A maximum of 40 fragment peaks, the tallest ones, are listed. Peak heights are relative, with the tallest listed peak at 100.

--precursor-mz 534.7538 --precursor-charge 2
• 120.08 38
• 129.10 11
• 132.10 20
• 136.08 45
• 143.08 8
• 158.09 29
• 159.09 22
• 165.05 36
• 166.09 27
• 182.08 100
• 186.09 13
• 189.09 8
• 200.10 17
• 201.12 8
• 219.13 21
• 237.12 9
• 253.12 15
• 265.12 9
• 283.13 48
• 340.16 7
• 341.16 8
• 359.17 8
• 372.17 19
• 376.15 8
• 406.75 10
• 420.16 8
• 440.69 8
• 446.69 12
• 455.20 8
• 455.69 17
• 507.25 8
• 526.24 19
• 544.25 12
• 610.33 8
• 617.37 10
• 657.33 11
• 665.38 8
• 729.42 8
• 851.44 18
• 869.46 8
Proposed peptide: NAWTALETY
Conf.: 99%
Mods: none; Chemical formula: C49H69N11O16; Intensity explained: 51%; Cleavages seen: 6 of 8; Protein: TRPM8 channel-associated factor 1 (TCAF1, Q9Y4C2); Precursor neutral mass: 1067.493 Da; Residues the ladder does not order: N1-A2, T4-A5
Peak annotations: y1 = 182.08 | y2 = 283.13 | b2 = 186.09 | b3 = 372.17 | b5 = 544.25 | b6 = 657.33 | y2-H2O = 265.12 | y4-H2O = 507.25 | b4-H2O = 455.20 | a2 = 158.09 | parent-NH3 2+ = 526.24 | int(AWT-H2O) = 341.16 | int(AWT) = 359.17 | immonium Y = 136.08 | immonium W = 159.09

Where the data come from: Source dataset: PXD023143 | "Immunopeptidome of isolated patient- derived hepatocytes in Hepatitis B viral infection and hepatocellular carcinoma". Sample source (organism): Homo sapiens. Sample conditions: extract: HLA-I bound peptides (immunoprecipitation). No digest: the peptides were measured without adding a protease. These are HCD spectra acquired on Orbitrap Fusion Lumos.